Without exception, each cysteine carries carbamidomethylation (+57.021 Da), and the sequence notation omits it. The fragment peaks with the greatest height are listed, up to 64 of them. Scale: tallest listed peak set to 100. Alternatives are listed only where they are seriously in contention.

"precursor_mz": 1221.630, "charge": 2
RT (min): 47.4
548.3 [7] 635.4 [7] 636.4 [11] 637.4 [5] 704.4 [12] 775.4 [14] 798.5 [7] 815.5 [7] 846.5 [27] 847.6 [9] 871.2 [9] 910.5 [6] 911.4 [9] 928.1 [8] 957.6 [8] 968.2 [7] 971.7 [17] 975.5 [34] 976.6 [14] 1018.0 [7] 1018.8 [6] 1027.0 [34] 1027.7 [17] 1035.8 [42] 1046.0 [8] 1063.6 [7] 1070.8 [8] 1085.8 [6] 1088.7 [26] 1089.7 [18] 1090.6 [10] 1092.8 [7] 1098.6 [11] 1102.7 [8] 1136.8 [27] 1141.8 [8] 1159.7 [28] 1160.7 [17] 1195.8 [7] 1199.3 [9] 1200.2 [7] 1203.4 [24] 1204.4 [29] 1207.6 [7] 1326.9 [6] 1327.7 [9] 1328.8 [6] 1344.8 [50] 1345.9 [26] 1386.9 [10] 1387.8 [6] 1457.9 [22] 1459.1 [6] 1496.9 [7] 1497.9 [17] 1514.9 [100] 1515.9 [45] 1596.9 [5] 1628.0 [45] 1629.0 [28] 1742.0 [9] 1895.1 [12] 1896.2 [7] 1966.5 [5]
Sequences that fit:
1. GISDQSNLLGLNAAIEAARAGESGK [99%]
Mods: none
Elemental formula: C101H172N32O38
Calculated mass: 2441.2510 Da
Share of listed intensity explained: 72%
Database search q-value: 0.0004
Species: Bacillus subtilis
Order not fixed by the main ion series: G1-I2, S3-D4, N12-A13, A20-K25
Fragment ions: 1514.9 is y16, 1344.8 is y14, 1628.0 is y17, 1515.9 is y16 13C, 1035.8 is y21 2+, 975.5 is y10, 1159.7 is y12, 1629.0 is y17 13C, 846.5 is y9, 1136.8 is y23 2+, 1088.7 is y11, 1345.9 is y14 13C, 1457.9 is y15, 1089.7 is y11 13C, 971.7 is y20 2+, 1160.7 is y12 13C, 775.4 is y8, 976.6 is y10 13C, 1895.1 is b19, 704.4 is y7, 1098.6 is b11, 911.4 is b9-NH3, 847.6 is y9 13C, 1327.7 is y14-NH3, 871.2 is y18 2+, 928.1 is y19 2+, 1141.8 is y12-H2O, 1496.9 is y16-H2O, 815.5 is b8, 1195.8 is b12-NH3, 548.3 is y6, 1896.2 is b19 13C, 798.5 is b8-NH3, 910.5 is b9-H2O, 1328.8 is y14-NH3 13C, 1459.1 is y15 13C, 1596.9 is b16

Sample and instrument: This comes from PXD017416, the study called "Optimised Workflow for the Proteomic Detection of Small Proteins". This sample is of Bacillus subtilis subsp. subtilis str. 168 origin. Proteolysis was carried out with trypsin. Fragmentation type: CID. Expect fragment mass errors of up to 0.5 m/z.